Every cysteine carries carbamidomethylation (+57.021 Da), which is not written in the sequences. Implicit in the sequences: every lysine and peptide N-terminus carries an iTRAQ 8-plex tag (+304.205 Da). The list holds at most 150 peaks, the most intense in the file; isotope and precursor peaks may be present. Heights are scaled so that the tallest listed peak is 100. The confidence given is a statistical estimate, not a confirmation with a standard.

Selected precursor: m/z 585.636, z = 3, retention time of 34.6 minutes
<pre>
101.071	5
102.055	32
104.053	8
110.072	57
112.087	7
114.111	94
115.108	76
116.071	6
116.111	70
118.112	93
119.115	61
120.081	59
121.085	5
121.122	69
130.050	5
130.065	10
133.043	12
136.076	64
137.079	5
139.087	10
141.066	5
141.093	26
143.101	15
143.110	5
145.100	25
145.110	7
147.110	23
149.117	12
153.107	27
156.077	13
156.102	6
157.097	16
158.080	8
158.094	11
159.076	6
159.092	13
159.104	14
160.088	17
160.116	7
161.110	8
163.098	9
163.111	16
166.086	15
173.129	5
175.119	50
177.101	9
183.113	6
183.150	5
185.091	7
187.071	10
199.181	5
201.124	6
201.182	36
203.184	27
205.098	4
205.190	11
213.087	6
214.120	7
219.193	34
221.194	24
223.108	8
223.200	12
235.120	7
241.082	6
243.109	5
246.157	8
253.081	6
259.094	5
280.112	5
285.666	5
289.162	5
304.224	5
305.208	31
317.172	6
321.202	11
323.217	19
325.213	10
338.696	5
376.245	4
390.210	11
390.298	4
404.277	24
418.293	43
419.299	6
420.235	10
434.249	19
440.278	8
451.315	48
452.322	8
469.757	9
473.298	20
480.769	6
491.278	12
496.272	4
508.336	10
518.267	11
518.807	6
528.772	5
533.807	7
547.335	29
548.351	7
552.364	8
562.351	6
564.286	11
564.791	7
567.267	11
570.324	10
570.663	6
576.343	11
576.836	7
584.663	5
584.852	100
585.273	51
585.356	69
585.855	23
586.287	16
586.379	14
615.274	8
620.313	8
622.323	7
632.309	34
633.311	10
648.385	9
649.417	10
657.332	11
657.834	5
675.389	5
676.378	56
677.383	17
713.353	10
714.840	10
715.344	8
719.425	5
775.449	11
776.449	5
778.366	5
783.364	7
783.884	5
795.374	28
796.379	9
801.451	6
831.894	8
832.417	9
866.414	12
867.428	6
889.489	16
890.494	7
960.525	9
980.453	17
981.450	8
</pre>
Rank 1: LEEVNAYNQTNR (very high)
Theoretical neutral mass: 1753.8902 Da
Matched intensity: 40%
Source protein: Xanthine dehydrogenase (C7M84_013571, A0A3R7NW33)
Position in protein: 932-943
Taxon: Penaeus vannamei
Fragment assignments: [(101.071, "imm(Q)"), (102.055, "imm(E)"), (112.087, "imm(R-NH3)"), (114.111, "tag reporter"), (115.108, "tag reporter"), (116.111, "tag reporter"), (118.112, "tag reporter"), (119.115, "tag reporter"), (121.122, "tag reporter"), (136.076, "imm(Y)"), (137.079, "imm(Y) 13C"), (158.094, "y_1-NH3+"), (175.119, "y_1+"), (289.162, "y_2+"), (390.210, "y_3+"), (390.298, "a_1+"), (418.293, "b_1+"), (419.299, "b_1+ 13C"), (518.267, "y_4+"), (547.335, "b_2+"), (615.274, "y_5-NH3+"), (632.309, "y_5+"), (633.311, "y_5+ 13C"), (648.385, "a_3+"), (676.378, "b_3+"), (677.383, "b_3+ 13C"), (775.449, "b_4+"), (776.449, "b_4+ 13C"), (795.374, "y_6+"), (796.379, "y_6+ 13C"), (866.414, "y_7+"), (889.489, "b_5+"), (890.494, "b_5+ 13C"), (960.525, "b_6+"), (980.453, "y_8+"), (981.450, "y_8+ 13C")]

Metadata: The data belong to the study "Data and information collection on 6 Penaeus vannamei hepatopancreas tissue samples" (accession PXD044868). Sample species: Penaeus vannamei. The sample: material: hepatopancreas; treatment: white spot syndrome virus infection; time: 12 h post infection. The protease used was trypsin. Source instrument: Q Exactive HF.